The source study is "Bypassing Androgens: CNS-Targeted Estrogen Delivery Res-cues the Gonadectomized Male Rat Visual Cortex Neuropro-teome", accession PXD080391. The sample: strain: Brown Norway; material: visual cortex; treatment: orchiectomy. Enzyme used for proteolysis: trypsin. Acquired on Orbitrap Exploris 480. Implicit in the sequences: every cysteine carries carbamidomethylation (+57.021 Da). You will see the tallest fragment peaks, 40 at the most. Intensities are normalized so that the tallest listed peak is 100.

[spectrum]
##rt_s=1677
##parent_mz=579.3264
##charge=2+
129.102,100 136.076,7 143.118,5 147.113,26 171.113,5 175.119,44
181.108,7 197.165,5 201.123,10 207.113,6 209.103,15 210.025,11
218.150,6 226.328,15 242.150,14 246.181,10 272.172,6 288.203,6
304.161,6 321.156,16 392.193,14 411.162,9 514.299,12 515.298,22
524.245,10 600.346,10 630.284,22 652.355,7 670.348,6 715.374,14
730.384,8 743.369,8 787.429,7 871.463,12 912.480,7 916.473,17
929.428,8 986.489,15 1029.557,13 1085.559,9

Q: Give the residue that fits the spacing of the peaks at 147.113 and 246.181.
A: The gap comes to 99.068. The residue that fits is valine (V), residue mass 99.068.

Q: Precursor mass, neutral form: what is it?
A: Mass (neutral) 1156.638 Da, computed as (m/z − 1.00728) × 2.

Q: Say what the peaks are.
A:
147.113: y1
246.181: y2
787.429: y7
916.473: y8
1029.557: y9
670.348: b6
912.480: b8
129.102: y1-H2O

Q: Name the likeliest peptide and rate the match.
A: KLEANNLEVK - highly likely, 90%

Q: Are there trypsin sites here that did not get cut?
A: Uncut after K1; total 1.

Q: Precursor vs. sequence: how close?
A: The mass error is -6.0 ppm, as the calculated m/z is 579.3299.

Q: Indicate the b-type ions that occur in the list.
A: b6 and b8.

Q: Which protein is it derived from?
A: Early endosome antigen 1 (Eea1, A0A8I6AIN6), residues 881 to 890.